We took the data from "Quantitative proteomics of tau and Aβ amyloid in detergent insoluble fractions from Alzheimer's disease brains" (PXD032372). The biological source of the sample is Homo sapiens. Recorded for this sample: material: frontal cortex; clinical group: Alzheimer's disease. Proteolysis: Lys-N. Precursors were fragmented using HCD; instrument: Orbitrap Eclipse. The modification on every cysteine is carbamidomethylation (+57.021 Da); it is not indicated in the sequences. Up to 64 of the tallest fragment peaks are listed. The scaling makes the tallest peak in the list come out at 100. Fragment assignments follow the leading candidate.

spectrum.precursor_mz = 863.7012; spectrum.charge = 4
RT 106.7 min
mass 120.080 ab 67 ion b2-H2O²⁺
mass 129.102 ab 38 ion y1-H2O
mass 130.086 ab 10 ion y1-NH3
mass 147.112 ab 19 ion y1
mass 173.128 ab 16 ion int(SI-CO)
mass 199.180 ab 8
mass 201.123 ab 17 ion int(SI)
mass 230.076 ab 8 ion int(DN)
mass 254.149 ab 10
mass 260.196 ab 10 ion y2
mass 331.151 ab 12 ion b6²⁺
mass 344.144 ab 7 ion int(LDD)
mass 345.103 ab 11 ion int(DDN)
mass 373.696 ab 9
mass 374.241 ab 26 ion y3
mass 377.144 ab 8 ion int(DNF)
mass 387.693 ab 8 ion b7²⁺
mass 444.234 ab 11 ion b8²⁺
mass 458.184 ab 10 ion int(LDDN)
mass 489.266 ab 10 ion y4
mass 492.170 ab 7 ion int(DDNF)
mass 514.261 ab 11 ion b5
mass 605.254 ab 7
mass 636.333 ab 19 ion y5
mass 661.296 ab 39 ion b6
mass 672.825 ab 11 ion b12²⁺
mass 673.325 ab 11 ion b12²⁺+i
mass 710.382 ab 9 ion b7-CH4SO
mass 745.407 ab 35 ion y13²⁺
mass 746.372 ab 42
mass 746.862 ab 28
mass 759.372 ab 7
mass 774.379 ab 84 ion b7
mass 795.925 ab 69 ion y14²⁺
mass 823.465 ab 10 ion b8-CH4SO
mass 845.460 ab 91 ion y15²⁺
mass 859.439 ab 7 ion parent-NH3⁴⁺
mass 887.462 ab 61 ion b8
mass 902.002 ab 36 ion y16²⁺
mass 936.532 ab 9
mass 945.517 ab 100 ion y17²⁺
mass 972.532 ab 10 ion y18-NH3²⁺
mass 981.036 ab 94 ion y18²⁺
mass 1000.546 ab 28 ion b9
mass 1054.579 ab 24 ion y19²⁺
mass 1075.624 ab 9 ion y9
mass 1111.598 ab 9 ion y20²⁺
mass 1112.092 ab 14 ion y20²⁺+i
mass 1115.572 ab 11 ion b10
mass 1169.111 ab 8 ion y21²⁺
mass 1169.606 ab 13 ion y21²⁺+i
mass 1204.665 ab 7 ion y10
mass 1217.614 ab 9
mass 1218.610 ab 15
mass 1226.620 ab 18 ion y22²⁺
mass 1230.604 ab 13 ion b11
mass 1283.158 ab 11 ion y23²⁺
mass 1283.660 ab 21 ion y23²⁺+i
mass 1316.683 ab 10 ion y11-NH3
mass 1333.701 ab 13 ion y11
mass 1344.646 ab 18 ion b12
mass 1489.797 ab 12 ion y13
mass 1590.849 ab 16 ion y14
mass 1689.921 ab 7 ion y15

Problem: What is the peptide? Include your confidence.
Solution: KQAADM[+15.9949]ILLDDNFASIVTGVEEGRLIFDNLK
P(correct): 0.99
Also possible: none in contention

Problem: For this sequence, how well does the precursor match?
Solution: Using the theoretical m/z of 863.6999, one obtains an error of +1.5 ppm.